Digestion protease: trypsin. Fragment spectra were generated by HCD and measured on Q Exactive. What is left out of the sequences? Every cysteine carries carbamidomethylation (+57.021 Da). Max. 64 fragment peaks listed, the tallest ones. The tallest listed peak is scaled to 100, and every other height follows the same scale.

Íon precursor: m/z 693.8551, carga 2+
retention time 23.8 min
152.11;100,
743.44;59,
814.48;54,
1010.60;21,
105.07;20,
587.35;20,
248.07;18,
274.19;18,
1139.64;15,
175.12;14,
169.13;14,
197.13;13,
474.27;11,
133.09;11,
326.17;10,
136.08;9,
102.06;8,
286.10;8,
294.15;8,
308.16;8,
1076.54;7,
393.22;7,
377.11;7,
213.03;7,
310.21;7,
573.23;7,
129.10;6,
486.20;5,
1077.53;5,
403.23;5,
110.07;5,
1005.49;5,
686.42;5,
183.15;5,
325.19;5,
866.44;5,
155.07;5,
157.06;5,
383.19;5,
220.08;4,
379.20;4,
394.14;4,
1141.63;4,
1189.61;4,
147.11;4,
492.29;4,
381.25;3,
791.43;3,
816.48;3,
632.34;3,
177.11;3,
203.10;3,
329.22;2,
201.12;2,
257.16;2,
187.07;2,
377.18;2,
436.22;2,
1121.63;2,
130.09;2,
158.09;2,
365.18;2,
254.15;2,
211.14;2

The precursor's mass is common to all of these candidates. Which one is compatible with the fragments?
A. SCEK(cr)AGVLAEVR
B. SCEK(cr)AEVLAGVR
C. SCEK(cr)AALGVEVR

Select A (SCEK(cr)AGVLAEVR). A count of matched b and y ions gives 13 for A, 9 for B and 10 for C.

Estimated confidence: 99%
Annotated peaks:
ion	m/z
E immonium	102.06
y1-NH3	158.09
y1	175.12
a2	220.08
b2	248.07
y2-NH3	257.16
y2	274.19
int. EK(cr)-H2O	308.16
int. K(cr)AG	325.19
int. EK(cr)	326.17
b3	377.11
y3	403.23
y4	474.27
int. CEK(cr)	486.20
b4	573.23
y5	587.35
y6	686.42
y7	743.44
y8	814.48
y9	1010.60
y10-H2O	1121.63
y10	1139.64